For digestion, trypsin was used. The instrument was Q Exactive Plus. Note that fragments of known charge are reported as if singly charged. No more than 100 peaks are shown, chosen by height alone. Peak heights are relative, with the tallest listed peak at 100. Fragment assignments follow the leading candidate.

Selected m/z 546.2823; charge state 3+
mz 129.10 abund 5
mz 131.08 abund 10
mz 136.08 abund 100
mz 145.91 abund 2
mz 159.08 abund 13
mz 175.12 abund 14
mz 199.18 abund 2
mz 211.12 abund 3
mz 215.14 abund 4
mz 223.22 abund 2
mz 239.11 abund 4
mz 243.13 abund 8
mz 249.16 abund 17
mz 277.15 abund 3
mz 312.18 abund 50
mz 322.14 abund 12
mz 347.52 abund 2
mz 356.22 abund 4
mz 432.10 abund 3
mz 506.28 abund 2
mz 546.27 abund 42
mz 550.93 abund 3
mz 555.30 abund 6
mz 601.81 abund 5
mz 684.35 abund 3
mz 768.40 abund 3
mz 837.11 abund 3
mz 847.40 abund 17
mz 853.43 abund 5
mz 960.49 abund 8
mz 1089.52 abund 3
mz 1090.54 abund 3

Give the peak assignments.
* 175.12 = y1
* 312.18 = y2
* 555.30 = y4
* 684.35 = y5
* 847.40 = y6
* 960.49 = y7
* 1089.52 = y8
* 601.81 = y9²⁺
* 768.40 = y12²⁺
* 159.08 = b2
* 322.14 = b3
* 131.08 = a2
* 215.14 = internal LE-CO
* 243.13 = internal LE
* 249.16 = internal YI-CO
* 277.15 = internal YI
* 356.22 = internal ILE
* 136.08 = imm Y

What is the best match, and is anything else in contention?
TGYILEIYEKDHR
How sure: secure, 99%

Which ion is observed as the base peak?
The annotation at m/z 136.08 is imm Y, which stands for the immonium ion of tyrosine.

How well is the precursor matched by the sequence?
Calc. m/z 546.2825, error -0.4 ppm.

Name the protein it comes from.
Uncharacterized protein (NVIE_008290, A0A060HPB3), residues 40 to 52.